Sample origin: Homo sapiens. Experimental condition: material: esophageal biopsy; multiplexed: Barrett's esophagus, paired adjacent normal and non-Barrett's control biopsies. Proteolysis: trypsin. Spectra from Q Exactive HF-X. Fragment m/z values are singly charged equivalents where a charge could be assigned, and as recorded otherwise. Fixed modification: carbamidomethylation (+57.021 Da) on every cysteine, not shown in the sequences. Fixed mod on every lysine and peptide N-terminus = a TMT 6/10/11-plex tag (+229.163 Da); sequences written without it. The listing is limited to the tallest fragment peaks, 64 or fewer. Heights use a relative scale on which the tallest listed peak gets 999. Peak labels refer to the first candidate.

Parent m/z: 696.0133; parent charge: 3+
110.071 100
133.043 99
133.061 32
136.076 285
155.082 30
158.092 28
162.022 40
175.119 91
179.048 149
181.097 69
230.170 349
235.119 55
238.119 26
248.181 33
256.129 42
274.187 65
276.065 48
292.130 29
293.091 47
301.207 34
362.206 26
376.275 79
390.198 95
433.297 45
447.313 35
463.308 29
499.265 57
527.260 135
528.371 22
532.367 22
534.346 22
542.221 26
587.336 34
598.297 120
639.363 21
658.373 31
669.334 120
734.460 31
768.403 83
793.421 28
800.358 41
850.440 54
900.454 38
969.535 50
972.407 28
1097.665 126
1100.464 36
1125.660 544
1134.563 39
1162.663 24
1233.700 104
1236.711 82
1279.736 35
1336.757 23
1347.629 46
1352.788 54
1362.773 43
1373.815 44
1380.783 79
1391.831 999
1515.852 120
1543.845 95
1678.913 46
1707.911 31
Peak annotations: y1 179.048; y2 293.091; b1 390.198; b2 527.260; b3 598.297; b4 669.334; b5 768.403; b6 1125.660; b8 1279.736; b9 1380.783; b10 1543.845; y2-NH3 276.065; b9-H2O 1362.773; a1 362.206; a2 499.265; a6 1097.665; a9 1352.788; a10 1515.852; int PGT-H2O 238.119; int PGT 256.129; int AVK 528.371; H immonium 110.071; C(cam) immonium 133.043; Y immonium 136.076; whole tag 230.170
Peptide matches:
#1 CHAAVKPGTYYSNC (almost certain)
Modified residues: only the fixed ones
Theoretical neutral mass: 2085.0178 Da
Precursor error: +0.1 ppm
Explained intensity: 53%
Bond coverage: 11 of 13
Source protein: Mucin-5AC (MUC5AC, P98088)
Taxon: Homo sapiens